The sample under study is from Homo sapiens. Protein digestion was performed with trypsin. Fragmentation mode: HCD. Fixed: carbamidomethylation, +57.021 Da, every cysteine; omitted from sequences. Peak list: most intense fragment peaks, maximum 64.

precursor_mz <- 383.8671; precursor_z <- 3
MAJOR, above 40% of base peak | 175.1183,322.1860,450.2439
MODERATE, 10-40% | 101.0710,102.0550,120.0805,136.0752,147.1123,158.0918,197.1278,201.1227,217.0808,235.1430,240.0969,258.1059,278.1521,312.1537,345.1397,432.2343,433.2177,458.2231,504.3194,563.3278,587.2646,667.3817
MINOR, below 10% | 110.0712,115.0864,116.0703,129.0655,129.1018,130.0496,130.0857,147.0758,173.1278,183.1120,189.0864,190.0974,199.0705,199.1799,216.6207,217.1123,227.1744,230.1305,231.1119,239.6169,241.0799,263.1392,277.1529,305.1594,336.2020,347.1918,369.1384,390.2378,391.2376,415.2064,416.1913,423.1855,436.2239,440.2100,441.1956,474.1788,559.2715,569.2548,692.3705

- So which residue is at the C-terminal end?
  Arginine, i.e. R.

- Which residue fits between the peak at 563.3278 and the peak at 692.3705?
  With a residue mass of 129.0426, glutamate (E) matches the gap of 129.0427.

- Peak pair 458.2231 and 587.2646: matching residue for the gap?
  Observed 129.0415, residue mass 129.0426, matched to glutamate (E).

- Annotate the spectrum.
  175.1183 y1, 322.1860 y2, 450.2439 y3, 563.3278 y4, 692.3705 y5, 201.1227 b2, 458.2231 b4, 587.2646 b5, 158.0918 y1-NH3, 305.1594 y2-NH3, 432.2343 y3-H2O, 433.2177 y3-NH3, 217.1123 y3-NH3++, 183.1120 b2-H2O, 312.1537 b3-H2O, 440.2100 b4-H2O, 441.1956 b4-NH3, 569.2548 b5-H2O, 173.1278 a2, 559.2715 a5, 189.0864 int. SE-CO, 199.0705 int. SE-H2O, 217.0808 int. SE, 240.0969 int. EQ-H2O, 258.1059 int. EQ, 345.1397 int. SEQ, 474.1788 int. SEQE, 101.0710 immonium Q, 102.0550 immonium E, 120.0805 immonium F

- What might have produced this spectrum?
  LSEQELQFR 99%

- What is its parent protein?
  MICOS complex subunit MIC60 (IMMT, Q16891), residues 517 to 525.